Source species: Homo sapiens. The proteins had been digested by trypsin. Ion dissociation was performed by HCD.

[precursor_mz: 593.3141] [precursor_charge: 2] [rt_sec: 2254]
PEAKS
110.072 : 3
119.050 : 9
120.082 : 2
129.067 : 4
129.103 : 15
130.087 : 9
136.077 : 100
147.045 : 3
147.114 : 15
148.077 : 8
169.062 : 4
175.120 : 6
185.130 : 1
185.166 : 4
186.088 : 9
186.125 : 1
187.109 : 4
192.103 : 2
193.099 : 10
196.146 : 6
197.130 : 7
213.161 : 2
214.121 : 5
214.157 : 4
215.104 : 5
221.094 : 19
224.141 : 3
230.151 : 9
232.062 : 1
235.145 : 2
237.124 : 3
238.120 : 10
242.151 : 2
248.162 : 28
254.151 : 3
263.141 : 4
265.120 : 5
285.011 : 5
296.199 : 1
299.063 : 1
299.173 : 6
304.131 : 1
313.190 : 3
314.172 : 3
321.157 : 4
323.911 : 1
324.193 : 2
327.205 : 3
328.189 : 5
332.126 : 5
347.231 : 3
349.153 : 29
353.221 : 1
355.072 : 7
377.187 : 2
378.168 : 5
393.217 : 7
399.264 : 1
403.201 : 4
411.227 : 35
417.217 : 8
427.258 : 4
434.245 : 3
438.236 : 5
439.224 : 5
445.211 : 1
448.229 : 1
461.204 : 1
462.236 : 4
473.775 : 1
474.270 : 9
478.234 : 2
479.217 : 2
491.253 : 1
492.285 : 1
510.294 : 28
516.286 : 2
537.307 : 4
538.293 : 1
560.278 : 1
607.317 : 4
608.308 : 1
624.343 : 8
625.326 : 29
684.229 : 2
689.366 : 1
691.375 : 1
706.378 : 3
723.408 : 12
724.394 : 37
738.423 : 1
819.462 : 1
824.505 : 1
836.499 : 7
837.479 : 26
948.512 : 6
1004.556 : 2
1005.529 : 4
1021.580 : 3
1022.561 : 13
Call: YGQLVN[+0.9840]VYTK (confidence 0.99)
Share of listed intensity explained: 74%
Source protein: Huntingtin-interacting protein 1-related protein (HIP1R, O75146)
Taxon: Homo sapiens
Marked peaks:
147.11,y1 +K
248.16,y2 +T
411.23,y3 +Y
510.29,y4 +V
625.33,y5 +N[+0.9840]
724.39,y6 +V
837.48,y7 +L
1022.56,y9 +GQ
221.09,b2 +YG
349.15,b3 +Q
462.24,b4 +L
129.10,y1-H2O
130.09,y1-NH3
230.15,y2-H2O
393.22,y3-H2O
492.29,y4-H2O
607.32,y5-H2O
706.38,y6-H2O
819.46,y7-H2O
948.51,y8-NH3
474.27,y8-H2O++
1004.56,y9-H2O
1005.53,y9-NH3
332.13,b3-NH3
445.21,b4-NH3
193.10,a2
321.16,a3
434.25,a4
185.17,internal-LV-CO
186.09,internal-GQ
187.11,internal-VN[+0.9840]-CO
213.16,internal-LV
214.16,internal-QL-CO
215.10,internal-VN[+0.9840]
235.15,internal-VY-CO
237.12,internal-YT-CO
242.15,internal-QL
263.14,internal-VY
265.12,internal-YT
299.17,internal-GQL
314.17,internal-VN[+0.9840]V
328.19,internal-LVN[+0.9840]
378.17,internal-N[+0.9840]VY
427.26,internal-LVN[+0.9840]V
479.22,internal-N[+0.9840]VYT
136.08,Y immonium